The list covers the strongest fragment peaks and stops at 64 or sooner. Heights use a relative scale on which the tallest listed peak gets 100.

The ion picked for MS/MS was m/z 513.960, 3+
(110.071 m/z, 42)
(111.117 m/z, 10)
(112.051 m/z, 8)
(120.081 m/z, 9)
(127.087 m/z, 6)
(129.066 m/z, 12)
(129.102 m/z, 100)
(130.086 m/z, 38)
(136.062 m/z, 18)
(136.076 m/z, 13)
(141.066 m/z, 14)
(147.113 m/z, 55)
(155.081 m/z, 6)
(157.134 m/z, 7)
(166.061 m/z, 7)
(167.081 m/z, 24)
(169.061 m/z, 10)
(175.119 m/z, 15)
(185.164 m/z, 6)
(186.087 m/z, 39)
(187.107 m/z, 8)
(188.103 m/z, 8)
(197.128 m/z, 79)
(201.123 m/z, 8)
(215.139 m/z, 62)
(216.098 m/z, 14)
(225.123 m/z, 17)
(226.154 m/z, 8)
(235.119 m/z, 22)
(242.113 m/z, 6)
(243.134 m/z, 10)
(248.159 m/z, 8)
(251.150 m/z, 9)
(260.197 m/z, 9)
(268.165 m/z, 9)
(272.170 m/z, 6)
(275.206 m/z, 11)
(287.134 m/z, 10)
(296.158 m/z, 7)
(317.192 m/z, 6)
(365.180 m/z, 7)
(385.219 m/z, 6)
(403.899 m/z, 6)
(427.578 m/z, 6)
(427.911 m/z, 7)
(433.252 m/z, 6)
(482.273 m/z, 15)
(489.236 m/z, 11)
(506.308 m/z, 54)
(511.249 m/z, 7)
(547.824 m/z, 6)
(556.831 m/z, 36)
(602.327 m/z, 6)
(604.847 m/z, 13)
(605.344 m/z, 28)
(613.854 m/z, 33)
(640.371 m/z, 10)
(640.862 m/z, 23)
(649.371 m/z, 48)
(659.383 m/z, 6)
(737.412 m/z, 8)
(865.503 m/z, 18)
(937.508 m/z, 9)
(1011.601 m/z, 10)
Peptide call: ELANTPVRPTWKK
Match confidence: 99%
Calculated mass: 1538.8569 Da; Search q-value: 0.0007; Source protein: Aminopeptidase (CCNA_02933, A0A0H3CBT6); Location: 541-553; Taxon: Caulobacter vibrioides; Order not fixed by the main ion series: E1-L2, P6-R8, P9-W11
What each peak is: 147.113 -> y1, 275.206 -> y2, 659.383 -> y5, 1011.601 -> y8, 506.308 -> y8^2, 556.831 -> y9^2, 613.854 -> y10^2, 649.371 -> y11^2, 433.252 -> y11^3, 243.134 -> b2, 129.102 -> y1-H2O, 130.086 -> y1-NH3, 547.824 -> y9-H2O^2, 604.847 -> y10-H2O^2, 605.344 -> y10-NH3^2, 640.371 -> y11-H2O^2, 640.862 -> y11-NH3^2, 225.123 -> b2-H2O, 296.158 -> b3-H2O, 511.249 -> b5-H2O, 215.139 -> a2, 186.087 -> internal AN, 188.103 -> internal NT-CO, 197.128 -> internal PV, 216.098 -> internal NT, 287.134 -> internal ANT, 737.412 -> internal PVRPTW

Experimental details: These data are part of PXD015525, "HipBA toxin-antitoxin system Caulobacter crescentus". The biological source of the sample is Caulobacter vibrioides NA1000. Conditions of this sample: strain: NA1000; material: cells; genotype: wild type; time: exponential phase; medium: PYE; extract: SCX fraction, IMAC phosphopeptide enrichment. Enzyme: trypsin. The instrument in this experiment was Q Exactive; ions were fragmented by HCD.